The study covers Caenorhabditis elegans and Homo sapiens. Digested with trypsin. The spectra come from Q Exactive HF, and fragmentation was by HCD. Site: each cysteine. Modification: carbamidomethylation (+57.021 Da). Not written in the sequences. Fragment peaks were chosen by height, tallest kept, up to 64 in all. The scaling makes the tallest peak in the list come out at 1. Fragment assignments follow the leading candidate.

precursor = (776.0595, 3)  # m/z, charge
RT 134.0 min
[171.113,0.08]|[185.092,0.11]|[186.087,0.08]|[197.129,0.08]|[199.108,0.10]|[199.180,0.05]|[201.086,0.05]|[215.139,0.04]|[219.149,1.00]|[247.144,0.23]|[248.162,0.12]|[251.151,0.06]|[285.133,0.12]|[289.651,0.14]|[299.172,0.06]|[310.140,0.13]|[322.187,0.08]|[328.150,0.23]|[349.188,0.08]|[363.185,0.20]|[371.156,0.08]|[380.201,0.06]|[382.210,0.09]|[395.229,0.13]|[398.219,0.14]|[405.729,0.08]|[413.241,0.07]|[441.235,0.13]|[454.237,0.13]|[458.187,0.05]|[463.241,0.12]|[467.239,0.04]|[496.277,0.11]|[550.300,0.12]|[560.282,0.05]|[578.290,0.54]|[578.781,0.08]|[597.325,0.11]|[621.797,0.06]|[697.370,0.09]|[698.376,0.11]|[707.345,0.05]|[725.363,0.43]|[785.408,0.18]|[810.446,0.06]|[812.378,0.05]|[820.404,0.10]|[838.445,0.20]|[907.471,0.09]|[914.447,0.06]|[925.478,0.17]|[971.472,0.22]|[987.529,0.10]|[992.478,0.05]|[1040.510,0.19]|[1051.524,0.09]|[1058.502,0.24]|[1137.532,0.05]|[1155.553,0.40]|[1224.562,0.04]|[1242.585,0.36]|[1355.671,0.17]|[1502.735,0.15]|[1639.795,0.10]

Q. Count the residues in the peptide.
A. The peptide is 21 residues long.

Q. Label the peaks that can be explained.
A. 248.162 -> y2; 395.229 -> y3; 496.277 -> y4; 597.325 -> y5; 698.376 -> y6; 785.408 -> y7; 914.447 -> y8; 971.472 -> y9; 1058.502 -> y10; 1155.553 -> y11; 1242.585 -> y12; 621.797 -> y12++; 1355.671 -> y13; 1502.735 -> y14; 1639.795 -> y15; 820.404 -> y15++; 1040.510 -> y19++; 247.144 -> b2; 219.149 -> a2; 171.113 -> PT-CO internal; 185.092 -> SP internal; 199.108 -> PT internal; 251.151 -> IH internal; 285.133 -> HF internal; 310.140 -> PTE-H2O internal; 328.150 -> PTE internal; 371.156 -> PSGE internal; 398.219 -> IHF internal; 441.235 -> PTEI internal; 458.187 -> PSGES internal; 578.290 -> PTEIH internal; 725.363 -> PTEIHF internal

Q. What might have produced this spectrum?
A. VFPTEIHFISPSGESTTTFTK
Conf.: 99%

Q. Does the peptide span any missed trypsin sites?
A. No site was missed.

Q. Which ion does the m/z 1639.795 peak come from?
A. m/z 1639.795 is assigned as y15, that is, the last 15 residues (HFISPSGESTTTFTK), charge 1+.